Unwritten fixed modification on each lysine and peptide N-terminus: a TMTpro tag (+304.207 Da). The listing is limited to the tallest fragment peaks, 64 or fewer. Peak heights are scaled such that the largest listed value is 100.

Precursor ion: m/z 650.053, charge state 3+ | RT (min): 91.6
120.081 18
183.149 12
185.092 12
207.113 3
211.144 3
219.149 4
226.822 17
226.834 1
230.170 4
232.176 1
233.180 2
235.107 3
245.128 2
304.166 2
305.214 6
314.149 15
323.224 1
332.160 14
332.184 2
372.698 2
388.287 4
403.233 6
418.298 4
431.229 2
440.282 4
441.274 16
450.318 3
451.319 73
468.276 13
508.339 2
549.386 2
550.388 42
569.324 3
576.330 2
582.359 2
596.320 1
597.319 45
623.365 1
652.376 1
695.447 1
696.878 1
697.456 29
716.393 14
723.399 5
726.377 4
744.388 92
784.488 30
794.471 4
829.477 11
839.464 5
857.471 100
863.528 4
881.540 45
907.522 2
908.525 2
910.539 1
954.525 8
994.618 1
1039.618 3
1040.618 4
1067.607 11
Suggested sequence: YEFLPIPSFVK
Probability correct: 99%
Other possibilities: nothing close
PTMs: only the fixed ones
Formula: C84[13C]14H148N14[15N]4O22
Explained intensity: 88%
Bonds covered: 10 of 10
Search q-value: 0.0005
Measured neutral mass: 1947.137 Da
Order not shown by the fragments: none
Annotation:
120.081 imm. F
183.149 LP-CO internal
185.092 PS internal
207.113 SF-CO internal
211.144 LP internal
235.107 SF internal
305.214 tag ion
314.149 PSF-H2O internal
332.160 PSF internal
431.229 PSFV internal
440.282 a1+
441.274 y5++
451.319 y1+
468.276 b1+
550.388 y2+
569.324 a2+
597.319 b2+
697.456 y3+
716.393 a3+
726.377 b3-H2O+
744.388 b3+
784.488 y4+
829.477 a4+
839.464 b4-H2O+
857.471 b4+
863.528 y5-H2O+
881.540 y5+
954.525 b5+
994.618 y6+
1039.618 a6+
1067.607 b6+
Likely interfering peptide: GDVFIAPFTLMK, 3+, precursor 649.71. Ions: b3+ 576.330, y2+ 582.359, y3+ 695.447, b4+ 723.399, b6+ 907.522, y6+ 1040.618

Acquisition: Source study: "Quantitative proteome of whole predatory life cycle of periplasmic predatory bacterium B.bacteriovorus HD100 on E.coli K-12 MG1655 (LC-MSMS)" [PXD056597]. Source species: Bdellovibrio bacteriovorus HD100. Sample conditions: strain: HD100 and K-12 MG1655; material: cell pellet; genotype: wild type; medium: Ca/HEPES buffer. Cleaved with trypsin. Data acquired on Orbitrap Fusion Lumos.